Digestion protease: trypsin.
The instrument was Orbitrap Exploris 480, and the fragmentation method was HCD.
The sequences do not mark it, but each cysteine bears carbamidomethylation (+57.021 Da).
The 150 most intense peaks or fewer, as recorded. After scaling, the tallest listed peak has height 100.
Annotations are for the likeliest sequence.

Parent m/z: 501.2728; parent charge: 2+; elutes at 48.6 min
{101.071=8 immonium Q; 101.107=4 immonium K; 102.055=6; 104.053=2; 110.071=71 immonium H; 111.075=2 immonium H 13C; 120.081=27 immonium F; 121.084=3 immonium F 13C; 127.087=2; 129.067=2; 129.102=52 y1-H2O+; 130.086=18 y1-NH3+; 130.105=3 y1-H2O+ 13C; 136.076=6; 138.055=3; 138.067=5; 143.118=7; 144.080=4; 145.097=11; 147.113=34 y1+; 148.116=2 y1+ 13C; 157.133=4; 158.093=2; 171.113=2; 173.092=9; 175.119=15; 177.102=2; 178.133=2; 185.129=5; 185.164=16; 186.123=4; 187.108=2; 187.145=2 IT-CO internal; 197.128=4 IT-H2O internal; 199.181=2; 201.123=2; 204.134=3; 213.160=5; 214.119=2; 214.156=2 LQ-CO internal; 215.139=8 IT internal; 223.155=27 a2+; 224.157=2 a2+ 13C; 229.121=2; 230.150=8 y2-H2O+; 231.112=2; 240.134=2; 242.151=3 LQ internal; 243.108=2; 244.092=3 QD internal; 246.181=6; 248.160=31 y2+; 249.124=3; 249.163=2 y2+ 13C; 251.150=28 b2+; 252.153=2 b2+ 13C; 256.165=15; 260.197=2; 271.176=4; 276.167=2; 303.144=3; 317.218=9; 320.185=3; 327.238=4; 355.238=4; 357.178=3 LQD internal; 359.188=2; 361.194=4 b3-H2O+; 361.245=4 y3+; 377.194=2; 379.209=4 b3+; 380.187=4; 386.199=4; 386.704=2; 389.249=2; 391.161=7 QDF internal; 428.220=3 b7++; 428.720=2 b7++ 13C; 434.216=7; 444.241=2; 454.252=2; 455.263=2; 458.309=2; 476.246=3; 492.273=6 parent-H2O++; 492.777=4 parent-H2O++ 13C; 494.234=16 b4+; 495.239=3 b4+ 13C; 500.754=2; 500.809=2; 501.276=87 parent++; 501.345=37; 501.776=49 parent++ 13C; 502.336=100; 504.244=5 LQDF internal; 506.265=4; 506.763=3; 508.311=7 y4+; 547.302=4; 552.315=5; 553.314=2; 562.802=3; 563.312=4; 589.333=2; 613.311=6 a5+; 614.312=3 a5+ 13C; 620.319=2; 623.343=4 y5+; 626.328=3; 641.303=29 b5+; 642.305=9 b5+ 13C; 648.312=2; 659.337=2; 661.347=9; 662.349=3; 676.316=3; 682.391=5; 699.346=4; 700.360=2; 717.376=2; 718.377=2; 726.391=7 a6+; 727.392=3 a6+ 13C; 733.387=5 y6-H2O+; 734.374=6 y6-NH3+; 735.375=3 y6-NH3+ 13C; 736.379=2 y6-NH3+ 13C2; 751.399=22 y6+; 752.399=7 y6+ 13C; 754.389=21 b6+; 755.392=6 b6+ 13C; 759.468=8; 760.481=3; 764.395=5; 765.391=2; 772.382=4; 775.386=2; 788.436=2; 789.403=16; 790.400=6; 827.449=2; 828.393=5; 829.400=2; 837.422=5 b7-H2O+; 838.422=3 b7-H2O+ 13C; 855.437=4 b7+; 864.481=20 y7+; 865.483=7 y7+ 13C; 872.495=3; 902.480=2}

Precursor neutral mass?
1000.531 Da, found by subtracting 1.00728 from the m/z and multiplying the difference by 2.

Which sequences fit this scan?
{"HLQDFITK": "secure"}
Probable second peptide in the scan: VIQNIGMAR [z=2] - 175.119 y1+; 213.160 b2+; 377.194 y3+; 434.216 y4+; 455.263 b4+; 547.302 y5+; 661.347 y6+; 789.403 y7+